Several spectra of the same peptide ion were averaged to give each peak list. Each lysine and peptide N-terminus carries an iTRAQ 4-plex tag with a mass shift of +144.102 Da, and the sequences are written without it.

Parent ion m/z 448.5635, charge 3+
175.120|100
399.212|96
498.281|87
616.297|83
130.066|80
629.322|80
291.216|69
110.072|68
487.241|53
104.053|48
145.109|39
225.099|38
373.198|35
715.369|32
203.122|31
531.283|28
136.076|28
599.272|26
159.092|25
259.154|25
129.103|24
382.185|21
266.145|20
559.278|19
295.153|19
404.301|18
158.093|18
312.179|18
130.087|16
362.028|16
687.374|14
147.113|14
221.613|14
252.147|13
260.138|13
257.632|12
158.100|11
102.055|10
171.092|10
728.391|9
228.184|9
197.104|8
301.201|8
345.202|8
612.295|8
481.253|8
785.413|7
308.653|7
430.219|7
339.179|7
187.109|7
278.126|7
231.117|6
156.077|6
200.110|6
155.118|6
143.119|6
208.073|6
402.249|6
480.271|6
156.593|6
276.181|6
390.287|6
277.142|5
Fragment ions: 175.12 -> y1, 312.18 -> y2, 156.59 -> y2++, 399.21 -> y3, 200.11 -> y3++, 498.28 -> y4, 629.32 -> y5, 728.39 -> y6, 785.41 -> y7, 259.15 -> b1, 373.20 -> b2, 559.28 -> b3, 616.30 -> b4, 715.37 -> b5, 158.09 -> y1-NH3, 295.15 -> y2-NH3, 382.19 -> y3-NH3, 480.27 -> y4-H2O, 481.25 -> y4-NH3, 612.30 -> y5-NH3, 599.27 -> b4-NH3, 345.20 -> a2, 531.28 -> a3, 687.37 -> a5, 187.11 -> internal VS, 197.10 -> internal SH-CO, 203.12 -> internal VM-CO, 225.10 -> internal SH, 231.12 -> internal VM, 104.05 -> immonium M, 110.07 -> immonium H, 159.09 -> immonium W, 145.11 -> cleaved tag
Likeliest peptide: NNWGVMVSHR
Confidence: confident, 99%
Elemental formula: C55[13C]3H90N19[15N]O15S | Protein's organism: Plasmodium falciparum | Residues whose order the peaks leave open: none

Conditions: The sample is from Plasmodium falciparum. Note that fragmentation was by HCD.